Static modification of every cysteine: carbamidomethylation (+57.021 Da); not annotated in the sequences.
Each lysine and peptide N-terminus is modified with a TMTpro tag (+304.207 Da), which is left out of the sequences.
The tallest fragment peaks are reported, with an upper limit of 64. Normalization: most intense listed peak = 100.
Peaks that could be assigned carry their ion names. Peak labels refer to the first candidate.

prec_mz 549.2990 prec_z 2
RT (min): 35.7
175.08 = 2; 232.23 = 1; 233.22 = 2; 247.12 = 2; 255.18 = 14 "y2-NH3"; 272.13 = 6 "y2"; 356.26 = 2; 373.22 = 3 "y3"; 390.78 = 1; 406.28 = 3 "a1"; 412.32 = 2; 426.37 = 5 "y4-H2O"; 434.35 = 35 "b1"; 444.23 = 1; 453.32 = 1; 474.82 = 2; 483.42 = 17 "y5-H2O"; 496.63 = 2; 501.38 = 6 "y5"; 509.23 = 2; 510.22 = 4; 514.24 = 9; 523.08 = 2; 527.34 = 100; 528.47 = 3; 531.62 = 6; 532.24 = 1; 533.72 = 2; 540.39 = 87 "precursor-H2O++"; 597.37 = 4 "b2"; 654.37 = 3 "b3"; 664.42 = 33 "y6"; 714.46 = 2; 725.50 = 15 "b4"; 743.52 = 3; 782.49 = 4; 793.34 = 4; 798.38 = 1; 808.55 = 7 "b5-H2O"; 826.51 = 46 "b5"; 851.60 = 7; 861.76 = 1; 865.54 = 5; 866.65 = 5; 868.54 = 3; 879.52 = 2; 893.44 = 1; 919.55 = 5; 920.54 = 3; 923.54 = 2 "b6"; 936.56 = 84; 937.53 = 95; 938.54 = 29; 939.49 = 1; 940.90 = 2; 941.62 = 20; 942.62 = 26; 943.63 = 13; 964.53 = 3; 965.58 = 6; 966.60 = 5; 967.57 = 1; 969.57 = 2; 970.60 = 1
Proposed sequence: EYGATPR
Est. probability: 99%
Alternatives: none found
PTMs: only the fixed ones
Calculated monoisotopic mass: 1096.5838 Da
Precursor error: -0.3 ppm
Share of listed intensity explained: 37%
Neutral mass: 1096.583 Da
Order not fixed by the main ion series: none

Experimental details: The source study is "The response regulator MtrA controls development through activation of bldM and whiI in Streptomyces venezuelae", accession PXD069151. Species of origin: Streptomyces venezuelae. Sample details: strain: NRRL B-65442; material: mycelium from agar colonies; time: 5 days; mixed channels: wild type and mtrA deletion, each on MYM agar and R2YE agar; genome: NZ_CP018074.1. Proteolysis was carried out with trypsin. MS2 spectra: CID, acquired on Orbitrap Eclipse. Fragments were measured at unit resolution, so match them within 0.5 m/z.